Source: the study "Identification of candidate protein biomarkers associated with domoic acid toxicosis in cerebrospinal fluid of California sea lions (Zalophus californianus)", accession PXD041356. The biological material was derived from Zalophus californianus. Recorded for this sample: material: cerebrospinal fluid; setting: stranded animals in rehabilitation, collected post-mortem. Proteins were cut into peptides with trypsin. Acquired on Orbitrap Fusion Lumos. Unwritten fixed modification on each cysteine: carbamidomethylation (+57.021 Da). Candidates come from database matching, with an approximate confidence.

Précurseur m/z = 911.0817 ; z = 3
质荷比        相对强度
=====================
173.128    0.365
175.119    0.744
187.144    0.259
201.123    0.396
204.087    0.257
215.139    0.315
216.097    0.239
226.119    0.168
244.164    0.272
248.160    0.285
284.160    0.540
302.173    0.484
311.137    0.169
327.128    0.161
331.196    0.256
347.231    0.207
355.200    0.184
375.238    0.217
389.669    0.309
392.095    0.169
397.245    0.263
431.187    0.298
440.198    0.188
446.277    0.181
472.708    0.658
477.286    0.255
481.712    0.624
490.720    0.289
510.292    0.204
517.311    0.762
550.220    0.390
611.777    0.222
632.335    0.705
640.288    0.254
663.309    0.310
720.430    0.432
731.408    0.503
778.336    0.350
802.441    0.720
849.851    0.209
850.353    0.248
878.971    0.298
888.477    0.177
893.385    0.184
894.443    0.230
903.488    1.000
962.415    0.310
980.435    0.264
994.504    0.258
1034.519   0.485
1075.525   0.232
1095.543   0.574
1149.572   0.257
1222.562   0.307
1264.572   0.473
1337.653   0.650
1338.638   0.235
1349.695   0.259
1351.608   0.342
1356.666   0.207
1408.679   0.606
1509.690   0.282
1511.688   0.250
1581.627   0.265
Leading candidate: HGMSHIDTTIEGTSDDMTAVDAASLR - near certain
Precursor error: +0.3 ppm | Explained intensity: 55% | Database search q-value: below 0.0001 | Neutral mass: 2730.223 Da | Order taken from the database: H1-H5, I10-E11, S24-L25
Marked peaks: 175.119 is y1 +R; 375.238 is y3 +SL; 446.277 is y4 +A; 517.311 is y5 +A; 632.335 is y6 +D; 731.408 is y7 +V; 802.441 is y8 +A; 903.488 is y9 +T; 1034.519 is y10 +M; 1149.572 is y11 +D; 1264.572 is y12 +D; 1351.608 is y13 +S; 1509.690 is y15 +GT; 550.220 is b5; 663.309 is b6 +I; 778.336 is b7 +D; 389.669 is b7++; 440.198 is b8++ +T; 980.435 is b9 +T; 490.720 is b9++; 1222.562 is b11 +IE; 611.777 is b11++; 640.288 is b12++ +G; 431.187 is b8-H2O++; 962.415 is b9-H2O; 481.712 is b9-H2O++; 173.128 is SL-CO internal; 187.144 is TI-CO internal; 201.123 is SL internal; 215.139 is TI internal